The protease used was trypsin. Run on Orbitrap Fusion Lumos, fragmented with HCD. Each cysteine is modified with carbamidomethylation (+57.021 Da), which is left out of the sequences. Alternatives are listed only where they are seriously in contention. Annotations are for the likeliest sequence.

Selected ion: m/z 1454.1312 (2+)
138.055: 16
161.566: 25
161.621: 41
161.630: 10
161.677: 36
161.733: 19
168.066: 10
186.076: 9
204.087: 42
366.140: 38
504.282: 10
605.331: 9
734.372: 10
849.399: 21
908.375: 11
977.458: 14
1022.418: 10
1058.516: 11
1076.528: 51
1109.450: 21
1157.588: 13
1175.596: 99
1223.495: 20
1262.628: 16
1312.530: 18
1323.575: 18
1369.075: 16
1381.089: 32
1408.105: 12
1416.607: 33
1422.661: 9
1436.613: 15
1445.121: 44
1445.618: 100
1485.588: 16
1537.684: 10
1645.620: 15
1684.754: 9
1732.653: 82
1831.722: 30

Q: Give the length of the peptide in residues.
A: 27 amino acid residues.

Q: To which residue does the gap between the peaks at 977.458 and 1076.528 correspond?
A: Between the peaks lies a gap of 99.070, matching valine (V), for which the residue mass is 99.068.

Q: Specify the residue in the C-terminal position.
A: Glycine, G.

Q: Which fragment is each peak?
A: b5 (504.28); b6 (605.33); b7 (734.37); b8 (849.40); y9 (908.38); b9 (977.46); y10 (1022.42); b10-H2O (1058.52); b10 (1076.53); y11 (1109.45); b11-H2O (1157.59); b11 (1175.60); y12 (1223.50); b12 (1262.63); y24²⁺ (1312.53); b24²⁺ (1323.58); y25²⁺ (1369.08); b25²⁺ (1381.09); b26-NH3²⁺ (1408.11); b26²⁺ (1416.61); b13 (1422.66); p-H2O²⁺ (1445.12); p-NH3²⁺ (1445.62); y14 (1485.59); b14 (1537.68); y15 (1645.62); b15 (1684.75); y16 (1732.65); y17 (1831.72)

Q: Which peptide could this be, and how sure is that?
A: {"GILGYTEDQVVSCDFNSNSHSSTFDAG": "very strong"}

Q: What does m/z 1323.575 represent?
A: The peak at m/z 1323.575 is the ion b24²⁺, which here means the first 24 residues (GILGYTEDQVVSCDFNSNSHSSTF), charge 2+.

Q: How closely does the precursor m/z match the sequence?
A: Referenced to the computed m/z of 1454.1223, the error is +6.1 ppm.

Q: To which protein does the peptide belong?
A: Glyceraldehyde-3-phosphate dehydrogenase (Gapdh, P16858, Mus musculus), residues 270 to 296; the same sequence is also encoded elsewhere (other genes: 3).

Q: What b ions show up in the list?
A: b5, b6, b7, b8, b9, b10, b11, b12, b13, b14, b15, b24, b25 and b26.